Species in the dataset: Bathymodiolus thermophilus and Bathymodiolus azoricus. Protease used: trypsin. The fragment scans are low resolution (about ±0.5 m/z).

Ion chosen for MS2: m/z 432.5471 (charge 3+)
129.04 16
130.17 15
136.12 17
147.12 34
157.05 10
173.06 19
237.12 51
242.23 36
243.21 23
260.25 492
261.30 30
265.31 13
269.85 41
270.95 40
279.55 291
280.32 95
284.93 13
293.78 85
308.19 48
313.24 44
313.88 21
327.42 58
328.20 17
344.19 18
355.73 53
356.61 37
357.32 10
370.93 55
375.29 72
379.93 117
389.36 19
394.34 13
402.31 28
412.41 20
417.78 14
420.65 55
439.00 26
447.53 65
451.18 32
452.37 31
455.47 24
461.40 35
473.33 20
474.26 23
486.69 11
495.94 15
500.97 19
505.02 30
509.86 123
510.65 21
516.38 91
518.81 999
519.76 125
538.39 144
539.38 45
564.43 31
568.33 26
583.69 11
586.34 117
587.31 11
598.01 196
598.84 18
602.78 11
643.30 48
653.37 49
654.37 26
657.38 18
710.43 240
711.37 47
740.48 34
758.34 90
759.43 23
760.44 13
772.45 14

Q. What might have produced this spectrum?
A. TYHALGDYDIK, high, 99%

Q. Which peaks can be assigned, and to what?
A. 147.12 is y1, 242.23 is y2-H2O, 260.25 is y2, 293.78 is b5++, 355.73 is y6++, 375.29 is y3, 379.93 is b7++, 402.31 is b3, 461.40 is b8++, 473.33 is b4, 509.86 is b9-H2O++, 516.38 is y9++, 518.81 is b9++, 538.39 is y4, 539.38 is y4 isotope, 568.33 is b5-H2O, 586.34 is b5, 587.31 is b5 isotope, 598.01 is y10++, 643.30 is b6, 653.37 is y5, 654.37 is y5 isotope, 710.43 is y6, 711.37 is y6 isotope, 758.34 is b7, 759.43 is b7 isotope

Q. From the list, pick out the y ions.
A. y1, y2, y3, y4, y5, y6, y9 and y10.